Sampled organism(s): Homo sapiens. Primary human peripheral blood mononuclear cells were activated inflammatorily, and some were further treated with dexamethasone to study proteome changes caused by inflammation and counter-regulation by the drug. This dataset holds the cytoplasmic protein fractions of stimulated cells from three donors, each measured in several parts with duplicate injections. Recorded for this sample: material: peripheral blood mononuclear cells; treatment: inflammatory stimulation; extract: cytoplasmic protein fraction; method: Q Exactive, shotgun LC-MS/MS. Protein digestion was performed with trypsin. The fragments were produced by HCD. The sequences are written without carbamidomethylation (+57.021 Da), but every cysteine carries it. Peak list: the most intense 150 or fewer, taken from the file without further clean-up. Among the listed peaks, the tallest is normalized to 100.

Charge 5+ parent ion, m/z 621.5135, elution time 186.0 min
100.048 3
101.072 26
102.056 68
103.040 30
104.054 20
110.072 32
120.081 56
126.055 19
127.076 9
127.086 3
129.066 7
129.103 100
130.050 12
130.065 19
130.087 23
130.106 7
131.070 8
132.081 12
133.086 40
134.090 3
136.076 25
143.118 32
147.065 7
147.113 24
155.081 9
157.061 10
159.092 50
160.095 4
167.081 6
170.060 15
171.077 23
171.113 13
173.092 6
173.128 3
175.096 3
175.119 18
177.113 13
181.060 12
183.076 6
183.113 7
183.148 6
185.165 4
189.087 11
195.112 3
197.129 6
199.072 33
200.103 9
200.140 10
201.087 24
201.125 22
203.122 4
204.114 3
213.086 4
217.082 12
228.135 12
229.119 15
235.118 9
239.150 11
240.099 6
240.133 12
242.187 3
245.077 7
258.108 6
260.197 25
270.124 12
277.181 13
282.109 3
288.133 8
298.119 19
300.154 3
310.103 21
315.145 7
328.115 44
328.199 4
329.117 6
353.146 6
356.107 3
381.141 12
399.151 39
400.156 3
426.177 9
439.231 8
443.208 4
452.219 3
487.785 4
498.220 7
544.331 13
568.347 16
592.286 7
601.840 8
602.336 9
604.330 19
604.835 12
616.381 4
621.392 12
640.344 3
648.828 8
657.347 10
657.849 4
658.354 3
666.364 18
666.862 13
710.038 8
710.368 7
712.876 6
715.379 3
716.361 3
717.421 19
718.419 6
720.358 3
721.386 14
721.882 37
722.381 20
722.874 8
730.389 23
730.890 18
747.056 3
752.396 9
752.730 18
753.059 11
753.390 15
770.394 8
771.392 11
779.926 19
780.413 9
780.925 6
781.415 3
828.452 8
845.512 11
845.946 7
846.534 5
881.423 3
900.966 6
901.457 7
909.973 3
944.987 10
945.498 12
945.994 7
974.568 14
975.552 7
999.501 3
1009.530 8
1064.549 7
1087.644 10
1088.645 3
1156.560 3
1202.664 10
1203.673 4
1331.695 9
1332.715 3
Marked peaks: 147.113 is y1 +K; 260.197 is y2 +L; 616.381 is y5 +RAE; 717.421 is y6 +T; 845.512 is y7 +K; 974.568 is y8 +E; 487.785 is y8++; 1087.644 is y9 +L; 544.331 is y9++; 1202.664 is y10 +D; 601.840 is y10++; 1331.695 is y11 +E; 666.364 is y11++; 730.389 is y12++ +Q; 779.926 is y13++ +V; 944.987 is y16++ +AQM; 217.082 is b2 +ES; 129.103 is y1-H2O; 130.087 is y1-NH3; 242.187 is y2-H2O; 657.347 is y11-H2O++; 721.386 is y12-H2O++; 721.882 is y12-NH3++; 900.966 is y15-NH3++; 1064.549 is y18-NH3++; 199.072 is b2-H2O; 328.115 is b3-H2O; 399.151 is b4-H2O; 498.220 is b5-H2O; 102.056 is a1; 189.087 is a2; 300.154 is internal EAV; 328.199 is internal QKA; 101.072 is imm. Q; 104.054 is imm. M; 159.092 is imm. W; 160.095 is imm. W M+1; 329.117 is b3-H2O M+1; 400.156 is b4-H2O M+1; 602.336 is y10++ M+1; 657.849 is y11-H2O++ M+1; 658.354 is y11-H2O++ M+2; 666.862 is y11++ M+1; 718.419 is y6 M+1; 722.381 is y12-NH3++ M+1; 730.890 is y12++ M+1; 1088.645 is y9 M+1; 1203.673 is y10 M+1
Best match: ESEAVEWQQKAQMVQEDLEKTRAELK (90%)
PTMs: none; Formula: C132H215N37O47S; Precursor error: +0.6 ppm; Explained intensity: 44%; Bonds covered: 13 of 25; Organism: Homo sapiens; Order taken from the database: E1-S2, E3-K10, A11-M13, R22-E24